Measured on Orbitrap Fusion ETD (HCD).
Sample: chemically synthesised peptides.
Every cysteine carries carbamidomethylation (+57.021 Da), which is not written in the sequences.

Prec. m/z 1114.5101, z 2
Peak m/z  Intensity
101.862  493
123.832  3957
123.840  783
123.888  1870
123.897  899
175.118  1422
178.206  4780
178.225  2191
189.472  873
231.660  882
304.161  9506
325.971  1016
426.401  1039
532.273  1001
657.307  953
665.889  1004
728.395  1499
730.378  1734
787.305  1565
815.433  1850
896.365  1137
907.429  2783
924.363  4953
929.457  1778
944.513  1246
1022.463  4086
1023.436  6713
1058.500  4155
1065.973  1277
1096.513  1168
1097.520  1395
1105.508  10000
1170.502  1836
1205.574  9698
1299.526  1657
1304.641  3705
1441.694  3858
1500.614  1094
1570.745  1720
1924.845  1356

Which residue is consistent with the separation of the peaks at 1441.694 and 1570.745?
The peaks are 129.051 apart, matching glutamate (E) with residue mass 129.043.

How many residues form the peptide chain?
Its length is 20 residues.

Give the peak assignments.
- 175.12: y1 +R
- 304.16: y2 +E
- 532.27: y4 +LD
- 728.40: y6 +PV
- 815.43: y7 +S
- 929.46: y8 +N
- 1058.50: y9 +E
- 1205.57: y10 +F
- 1304.64: y11 +V
- 1441.69: y12 +H
- 1570.75: y13 +E
- 907.43: y16(2+) +GGE
- 1022.46: y18(2+) +TE
- 1065.97: y19(2+) +S
- 787.31: b8
- 924.36: b9 +H
- 1023.44: b10 +V
- 1170.50: b11 +F
- 1299.53: b12 +E
- 1500.61: b14 +NS
- 1924.85: b18
- 896.37: a9
- 1105.51: prec-H2O(2+)

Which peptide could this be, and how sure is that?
{"PSTEGGEEHVFENSPVLDER": "secure"}

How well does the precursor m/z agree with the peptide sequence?
The calculated m/z equals 1114.5087; accordingly, the error equals +1.2 ppm.

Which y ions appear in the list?
y1, y2, y4, y6, y7, y8, y9, y10, y11, y12, y13, y16, y18 and y19.